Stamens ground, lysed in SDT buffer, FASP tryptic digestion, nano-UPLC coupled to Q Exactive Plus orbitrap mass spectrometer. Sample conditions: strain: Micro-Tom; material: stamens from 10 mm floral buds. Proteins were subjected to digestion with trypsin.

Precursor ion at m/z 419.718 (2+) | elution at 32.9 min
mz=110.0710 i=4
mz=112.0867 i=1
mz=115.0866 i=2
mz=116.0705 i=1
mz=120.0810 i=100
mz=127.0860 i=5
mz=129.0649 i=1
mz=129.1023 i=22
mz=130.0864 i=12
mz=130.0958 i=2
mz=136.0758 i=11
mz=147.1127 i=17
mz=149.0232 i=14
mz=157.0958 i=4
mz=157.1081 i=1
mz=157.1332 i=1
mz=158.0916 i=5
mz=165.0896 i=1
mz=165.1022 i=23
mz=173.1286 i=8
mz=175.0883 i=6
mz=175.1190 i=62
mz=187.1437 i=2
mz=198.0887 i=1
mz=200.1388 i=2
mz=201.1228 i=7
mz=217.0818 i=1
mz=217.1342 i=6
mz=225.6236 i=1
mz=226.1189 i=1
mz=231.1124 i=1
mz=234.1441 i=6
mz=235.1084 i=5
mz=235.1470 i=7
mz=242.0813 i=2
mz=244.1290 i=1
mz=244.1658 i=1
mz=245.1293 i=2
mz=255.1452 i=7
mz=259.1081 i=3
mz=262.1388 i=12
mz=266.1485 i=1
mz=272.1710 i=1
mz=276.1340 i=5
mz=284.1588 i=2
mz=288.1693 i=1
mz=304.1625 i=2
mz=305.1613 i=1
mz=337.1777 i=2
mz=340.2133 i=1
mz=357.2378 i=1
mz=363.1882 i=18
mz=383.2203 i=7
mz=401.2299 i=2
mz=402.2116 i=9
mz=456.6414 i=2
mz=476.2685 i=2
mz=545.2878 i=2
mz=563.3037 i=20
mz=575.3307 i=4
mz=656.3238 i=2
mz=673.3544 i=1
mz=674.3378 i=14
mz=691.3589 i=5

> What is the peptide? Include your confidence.
FQSLTDK (99%)

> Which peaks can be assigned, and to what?
147.1127 (y1); 262.1388 (y2); 363.1882 (y3); 476.2685 (y4); 563.3037 (y5); 691.3589 (y6); 276.1340 (b2); 129.1023 (y1-H2O); 130.0864 (y1-NH3); 244.1290 (y2-H2O); 545.2878 (y5-H2O); 673.3544 (y6-H2O); 674.3378 (y6-NH3); 337.1777 (y6-H2O^2); 259.1081 (b2-NH3); 173.1286 (int(SL-CO)); 201.1228 (int(SL)); 217.0818 (int(TD)); 120.0810 (imm(F))

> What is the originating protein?
Molecular chaperone Hsp90-1 (Hsp90-1, Q6UJX4), residues 48 to 54.

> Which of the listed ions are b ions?
b2.

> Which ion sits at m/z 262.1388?
Assignment for m/z 262.1388: y2, i.e. the last 2 residues (DK), charge 1+.

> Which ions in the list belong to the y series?
y1, y2, y3, y4, y5 and y6.